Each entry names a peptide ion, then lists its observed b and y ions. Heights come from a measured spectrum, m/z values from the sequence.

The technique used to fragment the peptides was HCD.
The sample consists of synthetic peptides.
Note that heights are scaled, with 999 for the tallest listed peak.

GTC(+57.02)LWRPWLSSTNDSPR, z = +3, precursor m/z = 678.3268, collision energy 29
159.076;90 b2
175.119;50 y1
272.172;60 y2
319.107;160 b3
345.164;20 y6(2+)
359.204;220 y3
387.689;20 b6(2+)
432.191;60 b4
436.216;50 b7(2+)
474.231;80 y4
529.255;50 b8(2+)
585.797;110 b9(2+)
588.274;200 y5
618.270;30 b5
629.313;40 b10(2+)
630.304;50 y11(2+)
689.321;200 y6
708.355;360 y12(2+)
774.372;120 b6
776.353;210 y7
801.395;999 y13(2+)
857.937;679 y14(2+)
863.385;490 y8
929.931;30 b16(2+)
937.952;529 y15(2+)
976.469;70 y9
1057.504;90 b8
1170.588;60 b9
1259.601;90 y11

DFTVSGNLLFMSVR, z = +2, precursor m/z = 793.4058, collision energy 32
175.119;150 y1
263.103;390 b2
274.187;50 y2
364.150;350 b3
463.219;20 b4
492.260;180 y4
550.251;30 b5
639.328;330 y5
752.412;300 y6
834.399;30 b8
865.496;120 y7
979.539;110 y8
1036.561;400 y9
1094.552;10 b10
1123.593;999 y10
1222.661;220 y11
1323.709;90 y12

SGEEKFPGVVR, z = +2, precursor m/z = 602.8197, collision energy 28
145.061;80 b2
175.119;140 y1
274.103;190 b3
274.187;40 y2
401.750;70 y7(2+)
403.146;220 b4
416.695;20 b8(2+)
430.277;40 y4
466.272;150 y8(2+)
527.330;999 y5
530.793;60 y9(2+)
531.241;100 b5
559.304;140 y10(2+)
674.398;769 y6
678.309;330 b6
775.362;20 b7
802.493;310 y7
832.384;50 b8
931.536;140 y8
1030.520;40 b10
1060.579;20 y9

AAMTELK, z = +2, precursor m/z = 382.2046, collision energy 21
143.081;380 b2
147.113;30 y1
260.197;80 y2
274.122;20 b3
311.167;160 y5(2+)
346.686;40 y6(2+)
389.239;30 y3
490.287;300 y4
621.328;999 y5
692.365;240 y6

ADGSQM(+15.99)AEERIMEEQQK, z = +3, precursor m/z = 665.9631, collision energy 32
147.113;120 y1
187.071;460 b2
244.093;160 b3
275.171;100 y2
331.125;40 b4
403.230;30 y3
531.274;130 y8(2+)
532.273;160 y4
595.795;360 y9(2+)
660.317;400 y10(2+)
661.315;190 y5
695.835;919 y11(2+)
769.353;999 y12(2+)
792.356;200 y6
833.382;460 y13(2+)
876.898;240 y14(2+)
905.409;759 y15(2+)
962.922;200 y16(2+)

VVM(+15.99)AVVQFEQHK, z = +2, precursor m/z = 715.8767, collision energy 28
147.113;80 y1
199.144;270 b2
284.172;180 y2
346.180;549 b3
412.230;120 y3
417.217;789 b4
458.238;20 y7(2+)
507.772;40 y8(2+)
516.285;410 b5
541.273;150 y4
543.291;40 y9(2+)
615.353;110 b6
616.808;719 y10(2+)
666.342;210 y11(2+)
688.341;300 y5
743.412;40 b7
816.400;410 y6
890.480;20 b8
915.468;999 y7
1014.537;340 y8
1019.523;20 b9
1085.574;450 y9
1147.582;10 b10
1232.609;170 y10

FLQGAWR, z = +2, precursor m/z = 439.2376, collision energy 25
175.119;50 y1
261.160;210 b2
309.161;80 y5(2+)
361.198;40 y2
365.703;70 y6(2+)
389.218;50 b3
432.235;30 y3
489.257;500 y4
617.315;999 y5
730.399;100 y6

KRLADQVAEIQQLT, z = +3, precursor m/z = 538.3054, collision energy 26
120.066;380 y1
233.150;240 y2
292.679;30 b5(2+)
356.709;50 b6(2+)
361.208;30 y3
406.243;140 b7(2+)
441.761;80 b8(2+)
506.283;539 b9(2+)
562.825;619 b10(2+)
584.352;70 b5
626.854;649 b11(2+)
690.883;999 b12(2+)
712.410;30 b6
747.425;160 b13(2+)
811.478;30 b7
882.516;20 b8
1011.558;40 b9
1124.642;20 b10

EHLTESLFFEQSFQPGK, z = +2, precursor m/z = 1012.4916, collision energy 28
267.109;500 b2
301.187;999 y3
380.193;416 b3
429.246;83 y4
481.241;83 b4
610.283;166 b5
663.346;125 y6
697.315;83 b6
791.405;83 y7
810.399;125 b7
920.447;166 y8
939.439;83 b16(2+)
947.970;83 y16(2+)
957.468;166 b8
1067.516;250 y9
1104.536;125 b9
1214.584;291 y10
1327.668;125 y11
1414.700;166 y12
1543.743;125 y13
1644.790;166 y14
1723.796;83 b14

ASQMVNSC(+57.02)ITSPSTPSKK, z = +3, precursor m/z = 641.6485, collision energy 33
147.113;60 y1
159.076;150 b2
275.208;30 y2
287.135;230 b3
362.240;50 y3
372.716;260 y7(2+)
416.232;100 y8(2+)
418.175;100 b4
459.293;649 y4
466.756;20 y9(2+)
517.244;90 b5
560.340;70 y5
603.313;60 y11(2+)
646.829;150 y12(2+)
647.372;140 y6
703.851;300 y13(2+)
744.425;999 y7
753.385;270 y14(2+)
818.905;410 y15(2+)
831.457;589 y8
878.349;30 b8
882.935;90 y16(2+)
926.451;20 y17(2+)
932.505;979 y9
1045.589;260 y10
1205.620;130 y11
1292.651;110 y12
1406.694;80 y13

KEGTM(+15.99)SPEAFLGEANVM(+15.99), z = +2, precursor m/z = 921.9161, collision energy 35
166.053;999 y1
258.145;20 b2
265.122;739 y2
315.166;50 b3
379.165;130 y3
416.214;20 b4
438.692;10 b8(2+)
450.202;90 y4
474.211;60 b9(2+)
547.745;100 b10(2+)
563.249;60 b5
604.287;40 b11(2+)
632.798;70 b12(2+)
636.266;30 y6
650.281;120 b6
697.319;30 b13(2+)
749.350;30 y7
876.377;110 b8
947.414;240 b9
1094.482;310 b10
1207.566;140 b11
1264.588;40 b12
1393.630;30 b13

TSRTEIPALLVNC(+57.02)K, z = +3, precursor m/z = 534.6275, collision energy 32
147.113;240 y1
288.143;50 b5(2+)
307.143;330 y2
317.173;30 y5(2+)
345.188;40 b3
393.211;230 b7(2+)
421.186;599 y3
428.730;220 b8(2+)
457.760;370 y8(2+)
485.272;140 b9(2+)
520.255;849 y4
575.278;859 b5
633.339;739 y5
688.362;999 b6
746.423;519 y6
817.460;280 y7
856.452;929 b8
914.513;200 y8
969.536;410 b9
1082.620;50 b10

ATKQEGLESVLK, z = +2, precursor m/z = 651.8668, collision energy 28
147.113;379 y1
173.092;103 b2
260.197;276 y2
301.187;103 b3
429.246;276 b4
446.297;172 y4
558.288;138 b5
565.824;999 y10(2+)
575.340;103 y5
616.348;310 y11(2+)
688.424;69 y6
728.394;69 b7
745.445;586 y7
857.436;103 b8
874.488;861 y8
944.468;103 b9
1002.547;861 y9
1043.537;138 b10
1130.642;207 y10
1156.621;138 b11

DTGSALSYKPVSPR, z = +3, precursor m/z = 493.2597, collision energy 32
175.119;30 y1
217.082;200 b2
272.172;50 y2
278.166;90 y5(2+)
342.214;50 y6(2+)
359.204;80 y3
361.135;10 b4
423.745;20 y7(2+)
458.272;50 y4
467.261;190 y8(2+)
523.803;200 y9(2+)
555.325;999 y5
559.322;170 y10(2+)
602.838;190 y11(2+)
631.349;849 y12(2+)
681.872;20 y13(2+)
683.420;200 y6
846.483;170 y7
933.515;300 y8
1046.599;40 y9